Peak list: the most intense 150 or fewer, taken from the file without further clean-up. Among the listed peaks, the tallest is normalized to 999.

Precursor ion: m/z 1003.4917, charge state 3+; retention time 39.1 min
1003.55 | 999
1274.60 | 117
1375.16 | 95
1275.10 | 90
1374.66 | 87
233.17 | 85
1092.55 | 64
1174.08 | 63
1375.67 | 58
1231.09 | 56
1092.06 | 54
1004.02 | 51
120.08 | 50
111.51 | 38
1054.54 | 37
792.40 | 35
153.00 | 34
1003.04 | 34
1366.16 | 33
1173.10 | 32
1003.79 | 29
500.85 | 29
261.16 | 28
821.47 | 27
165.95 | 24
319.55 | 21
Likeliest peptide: FISLSDYVQNMAEEQKAVYYVNGPSR, 0.60
Ion assignments: 792.40 [y(7)], 1054.54 [y(9)], 1231.09 [y(21) 2+], 1274.60 [y(22) 2+], 1374.66 [y(24) 2+], 261.16 [b(2)], 1366.16 [y(24)-NH3 2+], 233.17 [a(2)], 120.08 [imm. F], 1275.10 [y(22) 2+ M+1], 1375.16 [y(24) 2+ M+1], 1375.67 [y(24) 2+ M+2]

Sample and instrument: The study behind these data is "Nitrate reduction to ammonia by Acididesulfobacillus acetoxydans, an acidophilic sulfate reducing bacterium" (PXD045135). Species sampled: Acididesulfobacillus acetoxydans. Cleaved with trypsin. Instrument and fragmentation method: Orbitrap Exploris 480, HCD.